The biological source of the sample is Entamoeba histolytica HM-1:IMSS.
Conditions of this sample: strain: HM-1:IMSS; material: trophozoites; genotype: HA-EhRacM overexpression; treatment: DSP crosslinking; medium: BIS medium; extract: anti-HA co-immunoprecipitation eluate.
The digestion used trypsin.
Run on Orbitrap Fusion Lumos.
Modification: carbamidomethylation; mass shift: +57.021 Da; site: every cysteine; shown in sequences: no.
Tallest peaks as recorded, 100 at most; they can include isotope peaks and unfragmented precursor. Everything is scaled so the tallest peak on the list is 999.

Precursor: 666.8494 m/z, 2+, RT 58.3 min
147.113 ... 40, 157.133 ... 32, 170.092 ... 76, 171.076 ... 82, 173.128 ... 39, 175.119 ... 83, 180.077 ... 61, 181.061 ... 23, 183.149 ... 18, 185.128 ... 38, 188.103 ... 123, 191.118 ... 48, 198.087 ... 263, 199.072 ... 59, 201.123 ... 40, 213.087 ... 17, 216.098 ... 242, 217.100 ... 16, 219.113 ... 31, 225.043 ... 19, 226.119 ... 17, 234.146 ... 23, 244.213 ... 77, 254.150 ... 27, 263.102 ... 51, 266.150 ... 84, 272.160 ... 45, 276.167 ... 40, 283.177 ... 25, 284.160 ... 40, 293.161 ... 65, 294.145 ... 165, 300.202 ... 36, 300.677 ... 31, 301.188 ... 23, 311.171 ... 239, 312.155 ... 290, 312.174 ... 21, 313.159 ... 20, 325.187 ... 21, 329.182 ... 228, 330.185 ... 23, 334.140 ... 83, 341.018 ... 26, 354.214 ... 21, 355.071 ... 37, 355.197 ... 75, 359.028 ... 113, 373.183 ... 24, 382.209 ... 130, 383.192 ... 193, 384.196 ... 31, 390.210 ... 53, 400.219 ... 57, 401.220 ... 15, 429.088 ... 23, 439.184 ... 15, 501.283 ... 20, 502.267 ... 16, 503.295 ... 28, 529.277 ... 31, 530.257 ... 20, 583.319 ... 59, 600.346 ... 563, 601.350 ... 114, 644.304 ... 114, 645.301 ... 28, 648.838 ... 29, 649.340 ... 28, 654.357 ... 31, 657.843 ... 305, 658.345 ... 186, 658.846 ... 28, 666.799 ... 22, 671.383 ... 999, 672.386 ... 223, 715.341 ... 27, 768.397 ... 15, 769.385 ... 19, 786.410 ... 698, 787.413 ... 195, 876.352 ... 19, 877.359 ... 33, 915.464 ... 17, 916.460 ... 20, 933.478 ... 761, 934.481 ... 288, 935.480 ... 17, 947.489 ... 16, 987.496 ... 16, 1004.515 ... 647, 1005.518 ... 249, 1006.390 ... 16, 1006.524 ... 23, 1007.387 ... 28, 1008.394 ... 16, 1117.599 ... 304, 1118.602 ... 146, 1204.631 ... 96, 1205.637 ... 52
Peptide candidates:
* QSLAFDAPINTR | 0.99
Mods: none
Molecular formula: C58H93N17O19
Calculated mass: 1331.6834 Da
Intensity explained: 86%
Backbone bonds with an ion: 11 of 11
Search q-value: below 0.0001
Source protein: Translation initiation factor eIF2B subunit delta (EHI_042980, C4M666)
Residues: 75-86
Measured neutral mass: 1331.684 Da
Interpreted peaks: 157.133 [internal-LA-CO] | 173.128 [internal-SL-CO] | 175.119 [y1] | 185.128 [internal-LA] | 188.103 [a2] | 191.118 [internal-AF-CO] | 198.087 [b2-H2O] | 199.072 [b2-NH3] | 201.123 [internal-SL] | 216.098 [b2] | 217.100 [b2+i] | 219.113 [internal-AF] | 254.150 [internal-SLA-H2O] | 263.102 [internal-FD] | 272.160 [internal-SLA] | 276.167 [y2] | 301.188 [a3] | 311.171 [b3-H2O] | 312.155 [b3-NH3] | 312.174 [b3-H2O+i] | 313.159 [b3-NH3+i] | 325.187 [internal-PIN] | 329.182 [b3] | 330.185 [b3+i] | 334.140 [internal-AFD] | 373.183 [y3-NH3] | 382.209 [b4-H2O] | 383.192 [b4-NH3] | 384.196 [b4-NH3+i] | 390.210 [y3] | 400.219 [b4] | 401.220 [b4+i] | 503.295 [y4] | 529.277 [b5-H2O] | 530.257 [b5-NH3] | 583.319 [y5-NH3] | 600.346 [y5] | 601.350 [y5+i] | 644.304 [b6-H2O] | 645.301 [b6-H2O+i] | 654.357 [y6-NH3] | 657.843 [parent-H2O^2] | 658.345 [parent-H2O^2+i] | 658.846 [parent-H2O^2+2i] | 671.383 [y6] | 672.386 [y6+i] | 715.341 [b7-H2O] | 768.397 [y7-H2O] | 769.385 [y7-NH3] | 786.410 [y7] | 787.413 [y7+i] | 915.464 [y8-H2O] | 916.460 [y8-NH3] | 933.478 [y8] | 934.481 [y8+i] | 935.480 [y8+2i] | 987.496 [y9-NH3] | 1004.515 [y9] | 1005.518 [y9+i] | 1006.524 [y9+2i] | 1117.599 [y10] | 1118.602 [y10+i] | 1204.631 [y11] | 1205.637 [y11+i]